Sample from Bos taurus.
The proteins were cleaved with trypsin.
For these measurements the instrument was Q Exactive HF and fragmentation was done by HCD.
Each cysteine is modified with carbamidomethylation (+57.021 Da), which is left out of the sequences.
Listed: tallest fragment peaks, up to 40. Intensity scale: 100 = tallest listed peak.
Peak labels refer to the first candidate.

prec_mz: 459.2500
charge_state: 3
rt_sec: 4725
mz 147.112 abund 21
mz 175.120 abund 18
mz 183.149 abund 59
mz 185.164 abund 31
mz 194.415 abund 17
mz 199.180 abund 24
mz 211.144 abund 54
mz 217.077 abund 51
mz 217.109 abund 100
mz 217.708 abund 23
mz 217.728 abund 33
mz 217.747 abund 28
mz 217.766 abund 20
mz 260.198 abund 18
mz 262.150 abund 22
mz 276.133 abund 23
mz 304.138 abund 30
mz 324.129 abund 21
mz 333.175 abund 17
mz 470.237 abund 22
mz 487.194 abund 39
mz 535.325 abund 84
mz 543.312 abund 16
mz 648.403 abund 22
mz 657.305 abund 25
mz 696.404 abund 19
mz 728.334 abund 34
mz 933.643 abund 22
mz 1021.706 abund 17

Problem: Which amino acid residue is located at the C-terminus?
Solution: Lysine, symbol K.

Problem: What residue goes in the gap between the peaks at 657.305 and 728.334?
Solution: Observed 71.029, residue mass 71.037, matched to alanine (A).

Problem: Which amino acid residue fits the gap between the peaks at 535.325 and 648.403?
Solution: Observed 113.078, residue mass 113.084, matched to leucine or isoleucine (L/I).

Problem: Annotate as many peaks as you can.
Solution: 147.112 -> y1 +K; 260.198 -> y2 +L; 535.325 -> y5 +GAF; 648.403 -> y6 +I; 324.129 -> b3 +HEG; 487.194 -> b4 +Y; 657.305 -> b6 +LG; 728.334 -> b7 +A; 276.133 -> int. GAF

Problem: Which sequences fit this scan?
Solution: HEGYLGAIGAFLK
Posterior probability: 0.99

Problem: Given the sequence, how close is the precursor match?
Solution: With a calculated m/z of 459.2505, the error comes to -1.0 ppm.

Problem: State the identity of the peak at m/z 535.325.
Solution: m/z: 535.325 | Ion: y5 | Description: the last 5 residues (GAFLK), charge 1+

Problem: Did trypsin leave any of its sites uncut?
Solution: Zero.

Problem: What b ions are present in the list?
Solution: b3, b4, b6 and b7.